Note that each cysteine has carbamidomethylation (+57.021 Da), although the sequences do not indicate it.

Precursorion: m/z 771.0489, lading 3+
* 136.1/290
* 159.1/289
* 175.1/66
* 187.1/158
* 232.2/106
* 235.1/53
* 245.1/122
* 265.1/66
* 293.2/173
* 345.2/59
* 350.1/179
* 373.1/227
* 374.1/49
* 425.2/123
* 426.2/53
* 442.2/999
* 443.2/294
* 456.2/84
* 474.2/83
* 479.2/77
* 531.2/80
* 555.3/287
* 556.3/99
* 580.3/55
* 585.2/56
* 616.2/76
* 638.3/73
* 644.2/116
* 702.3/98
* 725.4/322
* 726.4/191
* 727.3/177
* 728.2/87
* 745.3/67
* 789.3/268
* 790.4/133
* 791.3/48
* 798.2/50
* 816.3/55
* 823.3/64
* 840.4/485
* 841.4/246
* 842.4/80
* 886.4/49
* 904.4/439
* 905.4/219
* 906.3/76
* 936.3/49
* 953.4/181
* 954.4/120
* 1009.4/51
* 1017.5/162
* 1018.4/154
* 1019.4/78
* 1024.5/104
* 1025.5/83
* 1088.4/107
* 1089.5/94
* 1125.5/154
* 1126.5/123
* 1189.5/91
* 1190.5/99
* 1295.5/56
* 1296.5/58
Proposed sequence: SVYEPM[Oxidation]QTGITAIDSM[Oxidation]IPIGR
Match confidence: high, 99%
Modifications: oxidation on M6 and oxidation on M16
Formula: C99H163N25O34S2
Precursor error: +0.6 ppm
Intensity explained: 52%
Cleavages seen: 15 of 20
Source protein: ATP synthase subunit alpha (atpA, Q112Z6)
Residues: 142-162
Species: Trichodesmium erythraeum
What each peak is: Y immonium 136.1; a(2) 159.1; y(1) 175.1; b(2) 187.1; y(2) 232.2; y(3) 345.2; b(3) 350.1; y(4)-17 425.2; y(4) 442.2; y(4) 13C 443.2; b(4) 479.2; y(5) 555.3; y(5) 13C 556.3; y(6) 702.3; y(7) 789.3; y(7) 13C 790.4; a(7) 823.3; y(8)-18 886.4; y(8) 904.4; y(8) 13C 905.4; b(9) 1009.4; y(9) 1017.5; y(10) 1088.4; y(10) 13C 1089.5; y(11) 1189.5

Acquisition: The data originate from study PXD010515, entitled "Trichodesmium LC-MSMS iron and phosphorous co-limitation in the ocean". The sample was prepared from Trichodesmium erythraeum IMS101. Conditions of this sample: strain: IMS101. The proteins were cleaved with trypsin. Spectra were acquired on Orbitrap Fusion. Low-resolution MS/MS; allow 0.5 m/z on fragment masses.